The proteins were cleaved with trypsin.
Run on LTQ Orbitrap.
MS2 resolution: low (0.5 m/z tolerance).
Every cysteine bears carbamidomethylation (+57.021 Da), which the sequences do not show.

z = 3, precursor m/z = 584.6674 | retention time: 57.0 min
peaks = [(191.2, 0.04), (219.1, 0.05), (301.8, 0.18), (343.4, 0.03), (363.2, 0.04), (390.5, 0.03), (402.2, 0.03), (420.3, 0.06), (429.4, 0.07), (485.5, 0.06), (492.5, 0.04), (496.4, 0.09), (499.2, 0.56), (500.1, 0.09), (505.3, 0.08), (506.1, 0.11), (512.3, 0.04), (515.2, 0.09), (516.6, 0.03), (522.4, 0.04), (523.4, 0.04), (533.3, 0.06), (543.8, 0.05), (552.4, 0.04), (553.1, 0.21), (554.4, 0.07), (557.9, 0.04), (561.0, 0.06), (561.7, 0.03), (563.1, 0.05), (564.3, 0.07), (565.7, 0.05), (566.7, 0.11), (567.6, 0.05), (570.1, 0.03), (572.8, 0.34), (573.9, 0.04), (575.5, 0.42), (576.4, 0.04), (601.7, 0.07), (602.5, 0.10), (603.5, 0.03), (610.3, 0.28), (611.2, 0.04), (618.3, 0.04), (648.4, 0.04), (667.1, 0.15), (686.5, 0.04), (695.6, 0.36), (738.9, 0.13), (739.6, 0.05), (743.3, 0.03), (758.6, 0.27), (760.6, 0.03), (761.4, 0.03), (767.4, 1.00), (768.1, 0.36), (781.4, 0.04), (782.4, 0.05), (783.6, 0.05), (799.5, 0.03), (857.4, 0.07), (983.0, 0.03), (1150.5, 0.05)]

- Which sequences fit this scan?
  * AFGSGIDIK(+6.02)PGTPPIGGR(+6.02), firm, 99%

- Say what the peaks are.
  {"y5": 505.3, "y6": 602.5, "y6^2": 301.8, "y8": 760.6, "y9": 857.4, "y9^2": 429.4, "y10^2": 496.4, "y11^2": 553.1, "y12^2": 610.3, "y13^2": 667.1, "y14^2": 695.6, "y15^2": 738.9, "y16^2": 767.4, "b2": 219.1, "b4": 363.2, "b6": 533.3, "b7": 648.4, "b8": 761.4, "b12^2": 575.5, "b5-H2O": 402.2, "b6-H2O": 515.2, "a2": 191.2, "y6 iso1": 603.5}

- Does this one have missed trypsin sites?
  Zero.

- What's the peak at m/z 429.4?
  The peak at m/z 429.4 is y9^2: the last 9 residues (PGTPPIGGR), charge 2+.

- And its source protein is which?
  Protein PRRC2C (Prrc2c, Q3TLH4), residues 2614 to 2631.

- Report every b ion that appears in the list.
  b2, b4, b6, b7, b8 and b12.